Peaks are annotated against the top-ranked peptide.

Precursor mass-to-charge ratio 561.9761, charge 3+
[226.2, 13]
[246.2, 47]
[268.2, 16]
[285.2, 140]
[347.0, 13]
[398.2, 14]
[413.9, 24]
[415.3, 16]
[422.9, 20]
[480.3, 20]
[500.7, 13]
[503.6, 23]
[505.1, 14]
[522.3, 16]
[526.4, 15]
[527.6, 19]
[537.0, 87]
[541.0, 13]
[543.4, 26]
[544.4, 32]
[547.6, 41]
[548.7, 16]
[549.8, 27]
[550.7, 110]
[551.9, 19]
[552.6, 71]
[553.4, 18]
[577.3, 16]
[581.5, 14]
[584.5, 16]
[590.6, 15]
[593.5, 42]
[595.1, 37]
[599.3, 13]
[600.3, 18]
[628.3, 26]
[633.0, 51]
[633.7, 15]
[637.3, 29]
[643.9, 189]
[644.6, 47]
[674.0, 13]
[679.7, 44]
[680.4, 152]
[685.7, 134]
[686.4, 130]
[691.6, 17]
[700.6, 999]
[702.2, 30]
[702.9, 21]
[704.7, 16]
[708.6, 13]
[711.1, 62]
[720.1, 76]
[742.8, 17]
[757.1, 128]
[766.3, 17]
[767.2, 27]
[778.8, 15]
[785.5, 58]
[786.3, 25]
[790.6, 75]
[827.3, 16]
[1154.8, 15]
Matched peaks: 246.2: y2, 480.3: y8(2+), 537.0: y9(2+), 593.5: y10(2+), 643.9: y11(2+), 700.6: y12(2+), 757.1: y13(2+), 785.5: y14(2+), 285.2: b3, 720.1: b13(2+), 711.1: b13-H2O(2+)
Call: NGILTLIDEPEKDVK
Posterior probability: 99%
Mods: none
Precursor error: -1.5 ppm
Observed mass: 1682.906 Da

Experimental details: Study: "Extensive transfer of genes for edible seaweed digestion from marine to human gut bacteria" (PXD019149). The sample is from Bacteroides thetaiotaomicron. Bacteroides thetaiotaomicron strain 3731 was grown on seaweed-derived carrageenan or galactose as the sole carbon source, in triplicate. Soluble, secreted and membrane proteomes were enriched and analysed by LC-MS/MS to find proteins used in seaweed polysaccharide degradation. The protease here was trypsin. Spectra from LTQ Orbitrap Classic, fragmentation method CID. Fragment tolerance: 0.5 m/z.